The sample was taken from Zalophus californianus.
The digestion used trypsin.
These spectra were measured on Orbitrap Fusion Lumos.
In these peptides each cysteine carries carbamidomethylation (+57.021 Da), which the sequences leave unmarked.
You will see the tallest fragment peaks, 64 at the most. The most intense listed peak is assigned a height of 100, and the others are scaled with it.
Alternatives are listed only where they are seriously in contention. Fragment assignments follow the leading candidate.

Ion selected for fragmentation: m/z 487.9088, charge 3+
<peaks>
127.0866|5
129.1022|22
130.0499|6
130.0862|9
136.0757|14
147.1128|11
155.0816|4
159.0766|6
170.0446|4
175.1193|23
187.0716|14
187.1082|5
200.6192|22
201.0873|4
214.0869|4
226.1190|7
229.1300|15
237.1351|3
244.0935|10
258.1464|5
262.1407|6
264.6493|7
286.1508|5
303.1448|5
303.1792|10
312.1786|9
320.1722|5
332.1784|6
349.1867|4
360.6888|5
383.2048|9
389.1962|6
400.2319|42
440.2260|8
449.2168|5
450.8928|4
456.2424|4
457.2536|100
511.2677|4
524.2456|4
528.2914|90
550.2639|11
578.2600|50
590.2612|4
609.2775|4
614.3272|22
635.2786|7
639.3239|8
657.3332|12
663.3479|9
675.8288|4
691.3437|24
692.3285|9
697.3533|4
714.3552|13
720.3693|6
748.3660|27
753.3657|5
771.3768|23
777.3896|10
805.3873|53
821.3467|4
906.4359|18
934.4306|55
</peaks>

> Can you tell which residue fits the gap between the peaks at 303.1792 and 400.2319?
The residue matching the gap of 97.0527 is proline (P), residue mass 97.0528.

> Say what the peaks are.
ion	m/z
y1 +R	175.12
y2 +Q	303.18
y3 +P	400.23
y3 2+	200.62
y4 +G	457.25
y4 2+	229.13
y5 +A	528.29
y5 2+	264.65
y6 +E	657.33
y7 +G	714.36
y8 +G	771.38
b2 +YR	320.17
b3 +E	449.22
b4 +E	578.26
b5 +L	691.34
b6 +G	748.37
b7 +G	805.39
b8 +E	934.43
y2-NH3	286.15
y3-NH3	383.20
y4-NH3	440.23
y5-NH3	511.27
y6-H2O	639.32
y8-H2O	753.37
b2-NH3	303.14
a4	550.26
a5	663.35
a6	720.37
a7	777.39
a8	906.44
internal-GP-CO	127.09
internal-GP	155.08
internal-GE-CO	159.08
internal-GE	187.07
internal-EA	201.09
internal-PQ	226.12
internal-GGE	244.09
immonium Y	136.08

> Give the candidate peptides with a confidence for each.
#1 YREELGGEAGPQR	near certain, 99%

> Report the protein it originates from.
Drebrin-like protein (DBNL, A0A6P9FF65), residues 224 to 236.

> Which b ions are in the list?
b2, b3, b4, b5, b6, b7 and b8.